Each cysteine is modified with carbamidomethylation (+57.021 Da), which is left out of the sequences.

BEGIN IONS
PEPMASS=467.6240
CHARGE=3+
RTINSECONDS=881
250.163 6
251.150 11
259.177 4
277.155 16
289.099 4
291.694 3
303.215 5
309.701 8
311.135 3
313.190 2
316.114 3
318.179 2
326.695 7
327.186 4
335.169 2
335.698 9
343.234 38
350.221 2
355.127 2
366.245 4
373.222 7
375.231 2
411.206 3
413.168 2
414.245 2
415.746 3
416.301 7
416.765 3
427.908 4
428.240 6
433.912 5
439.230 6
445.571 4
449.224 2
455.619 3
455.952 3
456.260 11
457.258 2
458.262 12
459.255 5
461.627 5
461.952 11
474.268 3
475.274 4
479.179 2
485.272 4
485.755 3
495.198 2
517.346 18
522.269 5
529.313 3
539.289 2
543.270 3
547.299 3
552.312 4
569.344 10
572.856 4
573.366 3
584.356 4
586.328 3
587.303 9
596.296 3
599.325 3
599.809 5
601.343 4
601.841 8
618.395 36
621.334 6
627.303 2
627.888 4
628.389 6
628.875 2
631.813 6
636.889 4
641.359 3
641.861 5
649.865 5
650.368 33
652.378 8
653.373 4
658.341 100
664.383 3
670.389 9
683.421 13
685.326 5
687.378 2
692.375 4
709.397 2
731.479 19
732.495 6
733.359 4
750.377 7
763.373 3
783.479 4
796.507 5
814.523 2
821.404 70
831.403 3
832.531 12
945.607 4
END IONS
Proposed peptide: KQAQITLTTIKR - 99%
Molecular formula: C61H113N19O18
Share of listed intensity explained: 30%
Bond coverage: 9 of 11
From protein: Fic family protein (MXAN_2985, Q1D829)
Protein's organism: Myxococcus xanthus
Precursor neutral mass: 1399.850 Da
Annotated peaks:
259.177 → y4^2
303.215 → y2
309.701 → y5^2
313.190 → int AQI
326.695 → b6-18^2
327.186 → b6-17^2
335.698 → b6^2
366.245 → y6^2
416.301 → y3
416.765 → y7^2
439.230 → b4-17
456.260 → b4
461.627 → precursor-18^3
461.952 → precursor-17^3
517.346 → y4
552.312 → b5-17
569.344 → b5
572.856 → y10^2
618.395 → y5
627.888 → y11-18^2
636.889 → y11^2
652.378 → b6-18
653.373 → b6-17
670.389 → b6
731.479 → y6
783.479 → b7
814.523 → y7-18
832.531 → y7
945.607 → y8
Another precursor seems to contribute: IYAEDPVK (2+, m/z 467.75): b2 277.155, y3 343.234, y4 458.262, y5 587.303, y6 658.341, y7 821.404

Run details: Sample origin: Myxococcus xanthus DK 1622. Sample details: strain: DK1622 background; material: cells. Digested with trypsin. Spectra were acquired by HCD fragmentation; the instrument was Orbitrap Exploris 480.